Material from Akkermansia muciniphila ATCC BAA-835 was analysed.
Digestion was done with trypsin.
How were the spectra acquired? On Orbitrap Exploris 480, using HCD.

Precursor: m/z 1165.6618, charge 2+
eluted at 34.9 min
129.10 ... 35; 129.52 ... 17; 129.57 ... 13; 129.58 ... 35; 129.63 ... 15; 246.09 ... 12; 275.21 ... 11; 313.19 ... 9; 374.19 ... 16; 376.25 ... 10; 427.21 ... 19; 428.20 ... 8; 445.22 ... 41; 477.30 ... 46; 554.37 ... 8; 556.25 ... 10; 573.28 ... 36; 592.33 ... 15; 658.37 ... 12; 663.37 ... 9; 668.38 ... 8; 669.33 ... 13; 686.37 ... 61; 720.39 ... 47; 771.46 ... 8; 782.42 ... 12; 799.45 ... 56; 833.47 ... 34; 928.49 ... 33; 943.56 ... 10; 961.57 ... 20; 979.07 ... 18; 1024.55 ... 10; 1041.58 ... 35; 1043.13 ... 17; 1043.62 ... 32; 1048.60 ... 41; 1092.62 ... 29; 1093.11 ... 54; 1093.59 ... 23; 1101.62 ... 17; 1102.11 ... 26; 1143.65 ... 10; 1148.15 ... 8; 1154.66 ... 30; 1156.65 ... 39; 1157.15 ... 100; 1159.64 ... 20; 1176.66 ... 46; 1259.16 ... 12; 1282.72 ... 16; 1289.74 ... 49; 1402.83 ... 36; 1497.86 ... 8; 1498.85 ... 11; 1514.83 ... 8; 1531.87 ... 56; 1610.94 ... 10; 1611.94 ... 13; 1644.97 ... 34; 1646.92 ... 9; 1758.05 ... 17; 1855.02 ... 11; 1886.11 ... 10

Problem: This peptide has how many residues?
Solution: Peptide length = 21 residues.

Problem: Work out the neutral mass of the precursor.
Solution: The m/z less the proton mass (1.00728), all multiplied by 2, is 2329.309 Da.

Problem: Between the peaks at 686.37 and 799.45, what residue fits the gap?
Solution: The match is leucine or isoleucine (L/I): gap 113.08, residue mass 113.08.

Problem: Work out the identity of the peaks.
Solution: 275.21 = y(2) | 376.25 = y(3) | 477.30 = y(4) | 592.33 = y(5) | 663.37 = y(6) | 720.39 = y(7) | 833.47 = y(8) | 961.57 = y(9) | 1048.60 = y(10) | 1176.66 = y(11) | 1289.74 = y(12) | 1402.83 = y(13) | 1531.87 = y(14) | 1644.97 = y(15) | 1758.05 = y(16) | 1886.11 = y(17) | 943.56 = y(17)^2 | 979.07 = y(18)^2 | 1043.13 = y(19)^2 | 246.09 = b(2) | 374.19 = b(3) | 445.22 = b(4) | 573.28 = b(5) | 686.37 = b(6) | 799.45 = b(7) | 928.49 = b(8) | 1041.58 = b(9) | 1154.66 = b(10) | 1282.72 = b(11) | 1497.86 = b(13) | 1610.94 = b(14) | 1092.62 = b(20)^2 | 129.10 = y(1)-H2O | 1159.64 = y(11)-NH3 | 1514.83 = y(14)-NH3 | 427.21 = b(4)-H2O | 428.20 = b(4)-NH3 | 556.25 = b(5)-NH3 | 669.33 = b(6)-NH3 | 782.42 = b(7)-NH3 | 1024.55 = b(9)-NH3 | 658.37 = a(6) | 771.46 = a(7) | 1156.65 = precursor-H2O^2 | 1157.15 = precursor-NH3^2 | 313.19 = int. AQL | 1498.85 = b(13)+i | 1611.94 = b(14)+i

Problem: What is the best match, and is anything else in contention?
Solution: MNKAQLIELIQSKLGADTTKK (99%)

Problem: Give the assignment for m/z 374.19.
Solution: m/z: 374.19 | Ion: b(3) | Description: the first 3 residues (MNK), charge 1+

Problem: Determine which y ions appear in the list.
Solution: y2, y3, y4, y5, y6, y7, y8, y9, y10, y11, y12, y13, y14, y15, y16, y17, y18 and y19.